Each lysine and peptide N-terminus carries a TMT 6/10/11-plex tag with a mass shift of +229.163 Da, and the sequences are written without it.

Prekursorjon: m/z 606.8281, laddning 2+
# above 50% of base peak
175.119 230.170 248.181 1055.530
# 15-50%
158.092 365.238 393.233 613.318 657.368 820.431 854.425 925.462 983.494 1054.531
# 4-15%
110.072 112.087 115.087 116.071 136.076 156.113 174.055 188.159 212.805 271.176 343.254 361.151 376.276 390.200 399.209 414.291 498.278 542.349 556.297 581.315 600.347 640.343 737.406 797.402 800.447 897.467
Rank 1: YYGPSGALR (99%)
Molecular formula: C53[13C]4H86N13[15N]O15
Calculated monoisotopic mass: 1211.6502 Da
Error: -7.0 ppm
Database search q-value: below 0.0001
From protein: Transferrin (TF, F6PKE1)
Organism: Equus caballus
Order not shown by the fragments: P4-S5
Peaks accounted for:
112.087 → immonium R-NH3
136.076 → immonium Y
158.092 → y1-NH3
175.119 → y1
230.170 → whole tag
271.176 → y2-NH3
365.238 → a1
393.233 → b1
556.297 → b2
600.347 → y6
613.318 → b3
640.343 → y7-NH3
657.368 → y7
797.402 → b5
820.431 → y8
854.425 → b6
897.467 → a7
925.462 → b7

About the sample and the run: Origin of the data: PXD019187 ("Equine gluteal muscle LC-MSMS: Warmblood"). The sample was taken from Equus caballus. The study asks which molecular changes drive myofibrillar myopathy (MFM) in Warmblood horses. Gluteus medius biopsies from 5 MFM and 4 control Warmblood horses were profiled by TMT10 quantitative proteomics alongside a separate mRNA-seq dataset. Conditions of this sample: strain: Warmblood; material: gluteus medius muscle; mixed groups: myofibrillar myopathy and control horses in one TMT10 set; extract: RIPA buffer protein extract, tryptic peptides. For digestion, trypsin was used. Acquisition was done on Q Exactive HF.